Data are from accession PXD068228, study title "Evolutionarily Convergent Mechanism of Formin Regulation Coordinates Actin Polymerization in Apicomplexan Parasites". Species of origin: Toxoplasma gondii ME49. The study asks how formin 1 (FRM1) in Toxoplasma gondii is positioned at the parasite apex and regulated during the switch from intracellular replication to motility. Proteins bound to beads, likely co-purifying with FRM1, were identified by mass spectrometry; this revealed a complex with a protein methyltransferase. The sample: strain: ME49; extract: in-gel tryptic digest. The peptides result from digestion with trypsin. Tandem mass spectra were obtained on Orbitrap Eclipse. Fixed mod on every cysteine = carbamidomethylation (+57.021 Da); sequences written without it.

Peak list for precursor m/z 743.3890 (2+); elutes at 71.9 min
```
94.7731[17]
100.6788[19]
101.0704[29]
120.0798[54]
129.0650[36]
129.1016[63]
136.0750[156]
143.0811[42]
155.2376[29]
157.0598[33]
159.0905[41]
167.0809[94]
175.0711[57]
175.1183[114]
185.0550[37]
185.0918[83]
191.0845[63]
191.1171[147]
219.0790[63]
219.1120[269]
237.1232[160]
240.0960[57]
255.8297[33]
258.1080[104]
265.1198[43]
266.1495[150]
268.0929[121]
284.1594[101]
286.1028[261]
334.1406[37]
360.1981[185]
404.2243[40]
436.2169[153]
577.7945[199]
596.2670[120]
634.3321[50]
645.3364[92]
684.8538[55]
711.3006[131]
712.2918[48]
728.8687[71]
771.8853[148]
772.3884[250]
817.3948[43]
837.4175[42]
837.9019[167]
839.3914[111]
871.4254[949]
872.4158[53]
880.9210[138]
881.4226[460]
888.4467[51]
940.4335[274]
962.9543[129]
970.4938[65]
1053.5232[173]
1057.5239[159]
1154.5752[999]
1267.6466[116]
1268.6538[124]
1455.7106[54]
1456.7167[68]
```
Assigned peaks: 175.1183: y1, 360.1981: y3, 645.3364: y6, 871.4254: y8, 436.2169: y8++, 970.4938: y9, 1057.5239: y10, 1154.5752: y11, 577.7945: y11++, 634.3321: y12++, 219.1120: b2, 191.1171: a2, 167.0809: internal PS-H2O, 185.0918: internal PS, 266.1495: internal PSV-H2O, 284.1594: internal PSV, 101.0704: Q immonium, 120.0798: F immonium
Sequence: AFIPSVPEAVDGQR (almost certain)
PTMs: none | Molecular formula: C66H104N18O21 | Calculated monoisotopic mass: 1484.7623 Da | Mass error: +0.7 ppm | Matched intensity: 47% | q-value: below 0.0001 | Source protein: Sas10 C-terminal domain-containing protein (TGME49_316900, S8EQE2) | Location: 716-729 | Species: Toxoplasma gondii | Precursor neutral mass: 1484.763 Da | Order taken from the database: A1-F2, P7-E8, A9-D11, G12-Q13